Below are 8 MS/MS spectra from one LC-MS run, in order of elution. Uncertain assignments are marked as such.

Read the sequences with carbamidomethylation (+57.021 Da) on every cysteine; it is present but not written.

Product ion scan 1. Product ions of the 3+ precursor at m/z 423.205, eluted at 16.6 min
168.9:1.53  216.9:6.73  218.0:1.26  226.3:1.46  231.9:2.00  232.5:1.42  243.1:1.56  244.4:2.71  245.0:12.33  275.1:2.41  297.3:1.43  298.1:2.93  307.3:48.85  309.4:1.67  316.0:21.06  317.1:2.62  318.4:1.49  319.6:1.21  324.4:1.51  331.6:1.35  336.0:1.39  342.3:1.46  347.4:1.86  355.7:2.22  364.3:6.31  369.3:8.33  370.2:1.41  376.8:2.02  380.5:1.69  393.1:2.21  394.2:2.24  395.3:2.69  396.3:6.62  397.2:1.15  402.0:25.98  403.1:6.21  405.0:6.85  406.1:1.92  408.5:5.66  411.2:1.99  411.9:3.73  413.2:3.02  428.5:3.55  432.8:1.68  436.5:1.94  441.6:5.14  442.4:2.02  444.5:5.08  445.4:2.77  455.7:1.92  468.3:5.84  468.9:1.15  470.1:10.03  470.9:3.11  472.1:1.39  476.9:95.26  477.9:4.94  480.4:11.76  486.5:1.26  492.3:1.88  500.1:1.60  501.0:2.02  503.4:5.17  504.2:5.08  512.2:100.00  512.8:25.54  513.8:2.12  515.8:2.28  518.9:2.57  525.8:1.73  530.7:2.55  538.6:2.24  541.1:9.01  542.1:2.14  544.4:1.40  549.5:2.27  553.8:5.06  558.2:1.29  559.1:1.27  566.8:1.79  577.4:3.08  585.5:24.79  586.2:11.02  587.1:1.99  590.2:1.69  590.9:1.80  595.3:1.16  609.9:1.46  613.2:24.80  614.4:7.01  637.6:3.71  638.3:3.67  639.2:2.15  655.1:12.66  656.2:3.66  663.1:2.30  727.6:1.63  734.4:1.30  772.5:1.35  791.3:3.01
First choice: unassigned
Neutral mass: 1266.593 Da

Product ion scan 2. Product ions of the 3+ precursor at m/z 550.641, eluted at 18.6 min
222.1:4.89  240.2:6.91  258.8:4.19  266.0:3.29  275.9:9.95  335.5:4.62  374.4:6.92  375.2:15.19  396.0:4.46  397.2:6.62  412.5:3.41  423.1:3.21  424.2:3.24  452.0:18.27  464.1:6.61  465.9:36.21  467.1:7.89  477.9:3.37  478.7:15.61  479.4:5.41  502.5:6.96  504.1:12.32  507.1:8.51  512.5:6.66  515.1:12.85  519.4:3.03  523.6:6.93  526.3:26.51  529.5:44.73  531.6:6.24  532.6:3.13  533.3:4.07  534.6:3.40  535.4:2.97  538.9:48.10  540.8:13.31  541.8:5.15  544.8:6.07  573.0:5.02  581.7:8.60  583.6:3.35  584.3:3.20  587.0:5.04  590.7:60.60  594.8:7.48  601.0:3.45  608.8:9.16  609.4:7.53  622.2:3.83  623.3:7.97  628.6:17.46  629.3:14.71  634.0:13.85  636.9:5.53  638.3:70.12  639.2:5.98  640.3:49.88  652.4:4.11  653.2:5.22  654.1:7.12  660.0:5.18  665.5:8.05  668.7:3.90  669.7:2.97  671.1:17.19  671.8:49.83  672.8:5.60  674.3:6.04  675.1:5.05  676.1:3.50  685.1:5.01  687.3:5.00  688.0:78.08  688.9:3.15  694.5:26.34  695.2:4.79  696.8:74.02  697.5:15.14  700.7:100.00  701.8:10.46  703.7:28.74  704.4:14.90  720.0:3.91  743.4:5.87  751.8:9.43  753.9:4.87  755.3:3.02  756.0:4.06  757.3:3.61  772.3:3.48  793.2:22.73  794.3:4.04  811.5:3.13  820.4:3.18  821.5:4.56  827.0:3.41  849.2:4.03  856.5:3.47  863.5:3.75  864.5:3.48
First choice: EKLVETENLKQYR
How sure: 35%
Other possibilities: n/a
Neutral mass: 1648.901 Da
Annotated peaks:
| m/z | ion |
|---|---|
| 526.3 | y8++ |
| 590.7 | y9++ |
| 640.3 | y10++ |
| 696.8 | y11++ |
| 821.5 | y6 |

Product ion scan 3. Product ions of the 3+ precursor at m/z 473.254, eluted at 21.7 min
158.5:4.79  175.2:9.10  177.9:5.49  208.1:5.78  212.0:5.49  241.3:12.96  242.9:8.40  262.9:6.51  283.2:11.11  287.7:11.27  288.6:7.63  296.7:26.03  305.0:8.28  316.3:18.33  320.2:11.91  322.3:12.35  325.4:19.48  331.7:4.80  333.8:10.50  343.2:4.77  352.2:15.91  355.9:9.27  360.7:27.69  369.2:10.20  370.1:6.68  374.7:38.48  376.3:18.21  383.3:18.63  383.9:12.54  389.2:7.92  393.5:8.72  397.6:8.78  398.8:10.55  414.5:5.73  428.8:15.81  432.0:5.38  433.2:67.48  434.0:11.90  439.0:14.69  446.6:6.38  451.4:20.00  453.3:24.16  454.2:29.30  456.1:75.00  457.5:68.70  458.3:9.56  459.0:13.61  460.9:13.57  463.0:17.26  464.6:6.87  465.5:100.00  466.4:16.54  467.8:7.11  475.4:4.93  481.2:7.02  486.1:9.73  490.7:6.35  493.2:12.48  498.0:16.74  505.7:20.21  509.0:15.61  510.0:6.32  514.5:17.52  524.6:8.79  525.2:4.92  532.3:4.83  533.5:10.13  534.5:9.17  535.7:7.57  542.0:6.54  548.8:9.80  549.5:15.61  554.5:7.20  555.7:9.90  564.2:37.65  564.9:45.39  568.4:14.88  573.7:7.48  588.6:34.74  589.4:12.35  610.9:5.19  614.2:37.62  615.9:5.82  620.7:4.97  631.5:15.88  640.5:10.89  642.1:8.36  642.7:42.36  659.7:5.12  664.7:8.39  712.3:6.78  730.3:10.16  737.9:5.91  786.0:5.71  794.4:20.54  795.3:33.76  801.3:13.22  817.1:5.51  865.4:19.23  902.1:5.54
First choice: not identified
Neutral mass: 1416.740 Da

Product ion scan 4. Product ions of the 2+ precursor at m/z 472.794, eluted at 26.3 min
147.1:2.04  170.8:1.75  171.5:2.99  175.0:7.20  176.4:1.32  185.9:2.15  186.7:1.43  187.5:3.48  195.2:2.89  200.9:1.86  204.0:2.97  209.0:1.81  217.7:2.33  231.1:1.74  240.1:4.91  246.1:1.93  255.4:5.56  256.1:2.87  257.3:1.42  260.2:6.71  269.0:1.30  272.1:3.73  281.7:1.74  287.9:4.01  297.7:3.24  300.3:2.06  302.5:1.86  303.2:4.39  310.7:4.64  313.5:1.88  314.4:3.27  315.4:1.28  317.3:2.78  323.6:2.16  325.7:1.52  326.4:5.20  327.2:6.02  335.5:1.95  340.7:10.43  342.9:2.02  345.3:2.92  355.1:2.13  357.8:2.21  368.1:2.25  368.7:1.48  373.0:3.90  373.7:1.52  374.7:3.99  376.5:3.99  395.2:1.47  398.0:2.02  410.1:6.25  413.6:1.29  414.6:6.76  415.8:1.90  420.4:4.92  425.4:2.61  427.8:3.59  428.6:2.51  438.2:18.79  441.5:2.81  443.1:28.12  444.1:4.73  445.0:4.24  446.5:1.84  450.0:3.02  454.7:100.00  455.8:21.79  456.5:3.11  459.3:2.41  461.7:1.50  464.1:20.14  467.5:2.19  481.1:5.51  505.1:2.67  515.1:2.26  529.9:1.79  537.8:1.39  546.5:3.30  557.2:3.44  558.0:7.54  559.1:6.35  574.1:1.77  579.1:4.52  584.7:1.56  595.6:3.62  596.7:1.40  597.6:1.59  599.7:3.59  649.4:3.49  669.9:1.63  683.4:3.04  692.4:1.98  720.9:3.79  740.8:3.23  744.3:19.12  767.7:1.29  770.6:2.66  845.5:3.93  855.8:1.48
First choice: unknown
Neutral mass: 943.573 Da

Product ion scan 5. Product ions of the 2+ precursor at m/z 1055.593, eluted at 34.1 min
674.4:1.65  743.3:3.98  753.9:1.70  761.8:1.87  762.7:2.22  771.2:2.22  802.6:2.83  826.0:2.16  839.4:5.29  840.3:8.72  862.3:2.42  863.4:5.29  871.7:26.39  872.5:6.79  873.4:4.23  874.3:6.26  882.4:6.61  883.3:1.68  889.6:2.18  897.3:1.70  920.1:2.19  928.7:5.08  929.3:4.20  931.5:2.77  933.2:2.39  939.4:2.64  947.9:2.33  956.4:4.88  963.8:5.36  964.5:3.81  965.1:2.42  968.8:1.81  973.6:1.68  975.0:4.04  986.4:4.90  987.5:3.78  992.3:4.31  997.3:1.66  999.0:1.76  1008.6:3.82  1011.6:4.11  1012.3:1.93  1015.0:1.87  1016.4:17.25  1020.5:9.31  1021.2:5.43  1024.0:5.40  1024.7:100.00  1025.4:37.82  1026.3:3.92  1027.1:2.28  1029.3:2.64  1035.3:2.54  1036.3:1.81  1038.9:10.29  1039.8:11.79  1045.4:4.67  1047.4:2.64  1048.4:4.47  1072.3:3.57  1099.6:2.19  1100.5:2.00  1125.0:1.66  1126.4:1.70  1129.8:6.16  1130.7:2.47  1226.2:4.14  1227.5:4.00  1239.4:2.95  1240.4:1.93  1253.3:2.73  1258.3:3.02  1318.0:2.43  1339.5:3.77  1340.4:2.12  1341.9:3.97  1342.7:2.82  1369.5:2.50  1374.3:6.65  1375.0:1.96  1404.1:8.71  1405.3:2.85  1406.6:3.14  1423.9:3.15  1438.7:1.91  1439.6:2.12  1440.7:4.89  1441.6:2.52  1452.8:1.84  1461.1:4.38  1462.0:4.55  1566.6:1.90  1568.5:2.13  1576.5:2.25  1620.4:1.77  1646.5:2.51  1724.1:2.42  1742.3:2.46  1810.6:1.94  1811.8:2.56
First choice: no reliable match
Neutral mass: 2109.171 Da

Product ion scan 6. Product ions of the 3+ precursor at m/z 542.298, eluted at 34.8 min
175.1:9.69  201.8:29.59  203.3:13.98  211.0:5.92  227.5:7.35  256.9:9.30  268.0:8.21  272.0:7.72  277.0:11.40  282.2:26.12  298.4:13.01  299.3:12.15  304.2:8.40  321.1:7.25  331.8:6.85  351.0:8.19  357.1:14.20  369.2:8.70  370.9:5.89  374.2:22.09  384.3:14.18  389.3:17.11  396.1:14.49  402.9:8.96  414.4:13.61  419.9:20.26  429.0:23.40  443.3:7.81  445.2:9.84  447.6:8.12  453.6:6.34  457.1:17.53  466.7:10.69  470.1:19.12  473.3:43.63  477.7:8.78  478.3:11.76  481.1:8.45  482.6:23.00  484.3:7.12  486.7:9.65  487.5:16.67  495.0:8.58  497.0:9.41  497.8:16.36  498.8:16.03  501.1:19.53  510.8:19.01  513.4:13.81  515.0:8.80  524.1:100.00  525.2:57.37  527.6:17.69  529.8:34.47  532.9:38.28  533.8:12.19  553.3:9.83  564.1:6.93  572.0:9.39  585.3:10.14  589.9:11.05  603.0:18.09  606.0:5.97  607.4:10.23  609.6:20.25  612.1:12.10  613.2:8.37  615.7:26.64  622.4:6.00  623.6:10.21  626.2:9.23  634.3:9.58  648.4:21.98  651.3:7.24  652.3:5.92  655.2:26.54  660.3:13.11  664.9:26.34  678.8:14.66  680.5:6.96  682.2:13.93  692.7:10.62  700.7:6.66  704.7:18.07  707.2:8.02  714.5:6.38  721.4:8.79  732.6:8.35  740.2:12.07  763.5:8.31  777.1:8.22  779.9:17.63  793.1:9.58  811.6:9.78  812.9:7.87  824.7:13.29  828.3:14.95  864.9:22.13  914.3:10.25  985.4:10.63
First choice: none found
Neutral mass: 1623.872 Da

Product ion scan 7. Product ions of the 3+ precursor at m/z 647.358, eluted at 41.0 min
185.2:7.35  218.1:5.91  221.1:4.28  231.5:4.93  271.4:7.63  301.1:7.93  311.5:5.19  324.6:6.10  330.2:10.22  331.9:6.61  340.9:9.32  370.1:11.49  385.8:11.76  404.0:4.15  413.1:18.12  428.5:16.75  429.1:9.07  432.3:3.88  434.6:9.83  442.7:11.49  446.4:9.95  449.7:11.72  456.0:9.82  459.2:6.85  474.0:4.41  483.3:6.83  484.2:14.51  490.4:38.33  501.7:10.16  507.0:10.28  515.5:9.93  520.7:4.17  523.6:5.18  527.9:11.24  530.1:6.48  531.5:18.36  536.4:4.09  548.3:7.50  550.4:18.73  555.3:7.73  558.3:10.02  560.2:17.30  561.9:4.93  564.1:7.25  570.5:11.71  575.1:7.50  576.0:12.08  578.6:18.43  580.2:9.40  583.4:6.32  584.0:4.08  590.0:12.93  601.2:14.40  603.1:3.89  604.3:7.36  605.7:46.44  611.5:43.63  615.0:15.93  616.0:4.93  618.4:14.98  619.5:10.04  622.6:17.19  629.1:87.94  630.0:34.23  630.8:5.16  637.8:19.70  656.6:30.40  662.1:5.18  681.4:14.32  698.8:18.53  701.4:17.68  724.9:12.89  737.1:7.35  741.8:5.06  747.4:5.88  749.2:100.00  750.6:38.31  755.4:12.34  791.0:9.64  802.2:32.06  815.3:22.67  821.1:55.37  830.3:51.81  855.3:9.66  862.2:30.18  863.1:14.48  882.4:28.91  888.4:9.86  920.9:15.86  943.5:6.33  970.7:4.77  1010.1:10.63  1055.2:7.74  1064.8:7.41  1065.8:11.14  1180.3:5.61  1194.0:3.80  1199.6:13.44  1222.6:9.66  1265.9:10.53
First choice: none found
Neutral mass: 1939.052 Da

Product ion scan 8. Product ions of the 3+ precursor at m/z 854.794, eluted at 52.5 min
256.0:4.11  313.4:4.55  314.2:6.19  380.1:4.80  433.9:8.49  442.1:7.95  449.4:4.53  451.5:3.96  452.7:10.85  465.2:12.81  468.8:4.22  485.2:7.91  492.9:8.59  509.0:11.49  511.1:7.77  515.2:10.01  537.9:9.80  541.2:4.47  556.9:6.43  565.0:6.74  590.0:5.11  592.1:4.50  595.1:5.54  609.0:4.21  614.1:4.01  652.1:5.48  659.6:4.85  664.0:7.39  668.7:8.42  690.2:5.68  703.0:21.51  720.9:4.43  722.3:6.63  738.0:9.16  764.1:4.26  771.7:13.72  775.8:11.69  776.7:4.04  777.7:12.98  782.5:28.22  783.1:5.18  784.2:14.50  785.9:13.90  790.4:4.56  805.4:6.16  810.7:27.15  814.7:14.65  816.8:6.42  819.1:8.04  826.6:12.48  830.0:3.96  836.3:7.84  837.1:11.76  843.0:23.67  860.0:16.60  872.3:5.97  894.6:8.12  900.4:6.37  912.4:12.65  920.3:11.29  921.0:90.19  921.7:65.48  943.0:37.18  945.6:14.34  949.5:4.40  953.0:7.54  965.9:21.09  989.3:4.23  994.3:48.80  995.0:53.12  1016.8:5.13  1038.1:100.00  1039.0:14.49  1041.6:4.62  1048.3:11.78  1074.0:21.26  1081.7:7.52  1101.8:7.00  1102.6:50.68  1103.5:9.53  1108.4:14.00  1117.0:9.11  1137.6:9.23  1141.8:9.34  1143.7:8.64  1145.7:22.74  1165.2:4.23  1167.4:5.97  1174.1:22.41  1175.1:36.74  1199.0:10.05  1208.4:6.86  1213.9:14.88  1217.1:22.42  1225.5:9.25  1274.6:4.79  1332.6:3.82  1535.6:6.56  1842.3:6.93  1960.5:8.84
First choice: unassigned
Neutral mass: 2561.360 Da

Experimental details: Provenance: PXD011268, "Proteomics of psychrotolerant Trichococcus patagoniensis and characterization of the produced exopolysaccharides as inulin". The sample under study is from Trichococcus patagoniensis. The study examines cold adaptation in the psychrotolerant bacterium Trichococcus patagoniensis, which grows best at 30 °C but can grow below 0 °C and produces exopolysaccharide in the cold. Proteomes of cells grown at 0 °C and 30 °C were compared in quadruplicate cultures. Each sample was split into 4 gel slices, and the exopolysaccharide was characterised. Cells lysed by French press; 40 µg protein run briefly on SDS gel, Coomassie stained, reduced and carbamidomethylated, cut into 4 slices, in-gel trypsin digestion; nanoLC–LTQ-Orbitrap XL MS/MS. The sample: strain: DSM 18806T; material: cells; treatment: growth at 0 °C; extract: French press lysate, in-gel tryptic digest; fraction: gel slice b. For digestion, trypsin was used. Which fragmentation method? CID. Fragment m/z values are accurate only to about 0.5.